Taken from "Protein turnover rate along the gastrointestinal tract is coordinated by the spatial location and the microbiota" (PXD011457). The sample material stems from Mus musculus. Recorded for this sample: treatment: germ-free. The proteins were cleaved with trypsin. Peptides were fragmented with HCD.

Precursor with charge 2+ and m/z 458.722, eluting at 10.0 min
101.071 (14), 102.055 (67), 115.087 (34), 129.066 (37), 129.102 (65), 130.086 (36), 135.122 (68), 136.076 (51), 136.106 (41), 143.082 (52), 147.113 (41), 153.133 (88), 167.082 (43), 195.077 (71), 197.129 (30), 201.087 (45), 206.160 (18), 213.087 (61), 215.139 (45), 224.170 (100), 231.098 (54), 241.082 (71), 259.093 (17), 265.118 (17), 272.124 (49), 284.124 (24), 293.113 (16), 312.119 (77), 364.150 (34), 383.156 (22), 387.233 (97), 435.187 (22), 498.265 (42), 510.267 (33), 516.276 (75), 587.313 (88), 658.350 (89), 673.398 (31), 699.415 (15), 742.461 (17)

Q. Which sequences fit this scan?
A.
1. EEAAEYAK[Label:13C(6)], almost certain

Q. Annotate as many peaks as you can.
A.
m/z 153.133: y1 +K[Label:13C(6)]
m/z 224.170: y2 +A
m/z 387.233: y3 +Y
m/z 516.276: y4 +E
m/z 587.313: y5 +A
m/z 658.350: y6 +A
m/z 259.093: b2 +EE
m/z 135.122: y1-H2O
m/z 136.106: y1-NH3
m/z 206.160: y2-H2O
m/z 498.265: y4-H2O
m/z 241.082: b2-H2O
m/z 312.119: b3-H2O
m/z 383.156: b4-H2O
m/z 102.055: a1
m/z 231.098: a2
m/z 115.087: internal AA-CO
m/z 143.082: internal AA
m/z 201.087: internal EA
m/z 265.118: internal EY-CO
m/z 272.124: internal EAA
m/z 293.113: internal EY
m/z 364.150: internal AEY
m/z 435.187: internal AAEY
m/z 136.076: immonium Y

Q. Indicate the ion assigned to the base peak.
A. The signal at m/z 224.170 is annotated y2: the last 2 residues (AK), charge 1+.

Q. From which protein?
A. Small ribosomal subunit protein eS6 (Rps6, P62754), residues 204 to 211.

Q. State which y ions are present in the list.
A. y1, y2, y3, y4, y5 and y6.

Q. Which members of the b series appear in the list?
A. b2.